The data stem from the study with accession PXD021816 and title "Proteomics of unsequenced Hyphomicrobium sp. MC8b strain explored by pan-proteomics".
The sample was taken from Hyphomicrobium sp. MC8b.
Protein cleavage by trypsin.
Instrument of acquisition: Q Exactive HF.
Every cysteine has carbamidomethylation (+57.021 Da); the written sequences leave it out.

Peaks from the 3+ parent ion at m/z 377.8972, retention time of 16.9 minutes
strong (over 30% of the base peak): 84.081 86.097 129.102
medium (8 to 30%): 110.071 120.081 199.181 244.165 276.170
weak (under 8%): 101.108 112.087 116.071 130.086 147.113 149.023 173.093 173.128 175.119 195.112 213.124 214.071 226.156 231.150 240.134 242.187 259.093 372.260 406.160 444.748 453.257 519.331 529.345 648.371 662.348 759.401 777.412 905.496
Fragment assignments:
* 147.113 = y1
* 244.165 = y2
* 372.260 = y3
* 519.331 = y4
* 648.371 = y5
* 777.412 = y6
* 453.257 = y7 2+
* 129.102 = y1-H2O
* 130.086 = y1-NH3
* 226.156 = y2-H2O
* 759.401 = y6-H2O
* 444.748 = y7-NH3 2+
* 199.181 = a2
* 242.187 = internal-IK
* 259.093 = internal-EE
* 276.170 = internal-FK
* 406.160 = internal-EEF
* 84.081 = imm(K-NH3)
* 86.097 = imm(L/I)
* 101.108 = imm(K)
* 120.081 = imm(F)
Likeliest peptide: LIKEEFKPK, probability 0.99
Mods: none | Formula: C54H90N12O14 | Error: -0.2 ppm | Bond coverage: 7 of 8 | Measured neutral mass: 1130.670 Da